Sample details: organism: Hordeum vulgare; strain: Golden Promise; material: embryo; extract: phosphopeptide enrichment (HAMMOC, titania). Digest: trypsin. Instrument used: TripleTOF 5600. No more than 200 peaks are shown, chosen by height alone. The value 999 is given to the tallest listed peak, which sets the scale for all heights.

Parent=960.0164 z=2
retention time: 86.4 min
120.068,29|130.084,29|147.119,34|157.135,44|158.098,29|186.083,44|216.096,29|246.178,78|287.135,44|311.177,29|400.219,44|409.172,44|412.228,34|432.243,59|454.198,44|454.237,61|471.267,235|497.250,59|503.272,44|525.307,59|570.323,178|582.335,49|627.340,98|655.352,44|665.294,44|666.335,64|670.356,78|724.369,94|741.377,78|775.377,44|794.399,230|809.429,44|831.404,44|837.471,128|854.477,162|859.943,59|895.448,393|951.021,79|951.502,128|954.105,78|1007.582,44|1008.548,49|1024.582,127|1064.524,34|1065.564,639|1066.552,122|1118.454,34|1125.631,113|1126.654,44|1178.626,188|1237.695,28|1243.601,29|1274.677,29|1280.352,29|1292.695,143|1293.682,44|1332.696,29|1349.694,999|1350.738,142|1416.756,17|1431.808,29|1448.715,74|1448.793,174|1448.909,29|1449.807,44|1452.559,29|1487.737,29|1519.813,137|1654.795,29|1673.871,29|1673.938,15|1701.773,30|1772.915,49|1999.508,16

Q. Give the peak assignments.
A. y1-NH3 = 130.084, a2 = 157.135, internal TN = 216.096, y2 = 246.178, internal TNA = 287.135, b4 = 400.219, y4 = 432.243, b5-NH3 = 454.237, y5 = 503.272, b6 = 570.323, b7 = 627.340, y6 = 666.335, b8-NH3 = 724.369, b8 = 741.377, y8 = 794.399, b9 = 854.477, y9 = 895.448, precursor-H2O(2+) = 951.021, precursor-NH3(2+) = 951.502, y10 = 1008.548, b11 = 1024.582, y11 = 1065.564, b12 = 1125.631, y12 = 1178.626, y13-H2O = 1274.677, y13 = 1292.695, y14-NH3 = 1332.696, y14 = 1349.694, b15 = 1416.756, y15 = 1448.793, y15 M+1 = 1449.807, y16 = 1519.813, b18 = 1673.871, b19 = 1772.915

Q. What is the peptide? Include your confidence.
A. ALTNAVGNLGITGAYADAVK (prob. 99%)

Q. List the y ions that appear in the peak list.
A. y2, y4, y5, y6, y8, y9, y10, y11, y12, y13, y14, y15 and y16.